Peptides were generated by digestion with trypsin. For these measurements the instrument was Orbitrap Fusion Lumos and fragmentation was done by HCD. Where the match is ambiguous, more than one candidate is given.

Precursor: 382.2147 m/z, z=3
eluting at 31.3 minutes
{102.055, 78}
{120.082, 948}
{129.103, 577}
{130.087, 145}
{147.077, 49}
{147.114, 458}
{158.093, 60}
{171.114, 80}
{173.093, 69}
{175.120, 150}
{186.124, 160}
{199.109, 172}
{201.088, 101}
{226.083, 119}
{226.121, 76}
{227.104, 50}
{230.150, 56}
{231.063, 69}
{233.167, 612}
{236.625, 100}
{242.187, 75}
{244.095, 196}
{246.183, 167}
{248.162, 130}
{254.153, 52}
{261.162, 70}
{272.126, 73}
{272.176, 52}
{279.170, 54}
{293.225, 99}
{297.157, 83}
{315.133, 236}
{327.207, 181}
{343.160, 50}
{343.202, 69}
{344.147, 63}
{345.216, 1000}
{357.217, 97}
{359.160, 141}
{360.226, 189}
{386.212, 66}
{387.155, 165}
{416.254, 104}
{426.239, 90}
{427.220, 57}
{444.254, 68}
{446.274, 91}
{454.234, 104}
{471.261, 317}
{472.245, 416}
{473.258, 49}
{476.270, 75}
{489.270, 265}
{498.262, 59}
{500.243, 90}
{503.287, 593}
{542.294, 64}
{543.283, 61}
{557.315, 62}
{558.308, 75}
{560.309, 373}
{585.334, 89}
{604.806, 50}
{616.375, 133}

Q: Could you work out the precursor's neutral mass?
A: Take the m/z, subtract 1.00728, multiply what remains by 3, and you get 1143.622 Da.

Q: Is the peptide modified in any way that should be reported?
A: No, none.

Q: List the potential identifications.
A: LKDDLAENVK, high

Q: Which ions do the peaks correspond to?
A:
ion	m/z
y(1)+	147.114
y(2)+	246.183
y(3)+	360.226
y(4)+	489.270
y(5)+	560.309
b(2)+	242.187
b(3)+	357.217
b(4)+	472.245
b(4)++	236.625
b(5)+	585.334
y(1)-H2O+	129.103
y(1)-NH3+	130.087
y(3)-NH3+	343.202
y(4)-H2O+	471.261
y(5)-H2O+	542.294
y(5)-NH3+	543.283
b(4)-H2O+	454.234
int AEN	315.133
int DDL	344.147
int KDD	359.160
imm. E	102.055